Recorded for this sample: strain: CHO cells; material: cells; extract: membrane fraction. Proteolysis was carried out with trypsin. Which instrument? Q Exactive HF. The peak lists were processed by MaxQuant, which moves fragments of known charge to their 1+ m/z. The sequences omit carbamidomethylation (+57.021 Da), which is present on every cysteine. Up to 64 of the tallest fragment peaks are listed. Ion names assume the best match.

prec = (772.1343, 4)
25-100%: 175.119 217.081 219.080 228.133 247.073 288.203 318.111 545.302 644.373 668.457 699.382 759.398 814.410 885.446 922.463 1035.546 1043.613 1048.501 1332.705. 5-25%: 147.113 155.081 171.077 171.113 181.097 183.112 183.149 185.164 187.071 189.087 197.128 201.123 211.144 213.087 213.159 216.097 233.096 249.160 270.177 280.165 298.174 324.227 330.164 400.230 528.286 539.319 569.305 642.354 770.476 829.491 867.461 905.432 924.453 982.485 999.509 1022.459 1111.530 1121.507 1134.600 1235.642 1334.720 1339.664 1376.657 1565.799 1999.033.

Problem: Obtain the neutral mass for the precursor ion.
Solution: Using (m/z − 1.00728) × 4, the mass is 3084.508 Da.

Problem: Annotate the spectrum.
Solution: {"175.12": "y(1) +R", "288.20": "y(2) +L", "545.30": "y(4) +QE", "644.37": "y(5) +V", "759.40": "y(6) +D", "922.46": "y(7) +Y", "1035.55": "y(8) +L", "1134.60": "y(9) +V", "1235.64": "y(10) +T", "1332.71": "y(11) +P", "217.08": "b(2) +SE", "330.16": "b(3) +L", "1121.51": "b(10)", "905.43": "y(7)-NH3", "189.09": "a(2)", "280.17": "int. PTV-H2O", "298.17": "int. PTV"}

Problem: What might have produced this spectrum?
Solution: SELSSNFEQVIVGMMTPTVLYDVQELR (0.99)

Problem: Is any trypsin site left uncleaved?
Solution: Zero missed sites.

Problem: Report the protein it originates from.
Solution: Annexin (I79_015744, G3HXL6), residues 25 to 51; it is shared, with other genes numbering 1.

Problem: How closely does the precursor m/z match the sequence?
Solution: m/z calculated: 772.1360. Resulting error: -2.2 ppm.

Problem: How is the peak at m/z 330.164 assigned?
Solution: m/z 330.164: b(3), the first 3 residues (SEL), charge 1+.